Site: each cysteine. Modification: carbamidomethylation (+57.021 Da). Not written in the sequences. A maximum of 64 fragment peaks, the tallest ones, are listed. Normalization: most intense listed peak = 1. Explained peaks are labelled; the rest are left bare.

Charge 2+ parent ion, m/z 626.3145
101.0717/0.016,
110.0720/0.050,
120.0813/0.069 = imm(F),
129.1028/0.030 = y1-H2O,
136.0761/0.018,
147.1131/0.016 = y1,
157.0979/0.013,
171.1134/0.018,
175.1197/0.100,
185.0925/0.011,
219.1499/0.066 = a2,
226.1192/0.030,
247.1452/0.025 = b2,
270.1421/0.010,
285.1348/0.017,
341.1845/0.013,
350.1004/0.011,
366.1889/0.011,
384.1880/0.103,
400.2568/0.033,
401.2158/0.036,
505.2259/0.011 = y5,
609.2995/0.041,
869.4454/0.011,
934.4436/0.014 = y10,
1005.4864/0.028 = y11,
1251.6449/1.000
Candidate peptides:
#1 FVAGTGTIDADGK: 0.90
Molecular formula: C54H86N14O20 | Share of listed intensity explained: 14% | Cleavages seen: 4 of 12 | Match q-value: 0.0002 | Source protein: endopeptidase La (lon2, A0ABY3YZ26) | Taxon: Streptomyces rimosus | Order taken from the database: F1-V2, G4-I8, D9-G12

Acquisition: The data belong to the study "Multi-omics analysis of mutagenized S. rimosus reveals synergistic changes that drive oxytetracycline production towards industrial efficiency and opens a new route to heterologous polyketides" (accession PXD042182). Sample origin: Streptomyces rimosus subsp. rimosus. Experimental condition: material: cells. Digestion: trypsin. Spectra from Q Exactive HF. The peak lists were processed by MaxQuant, which moves fragments of known charge to their 1+ m/z.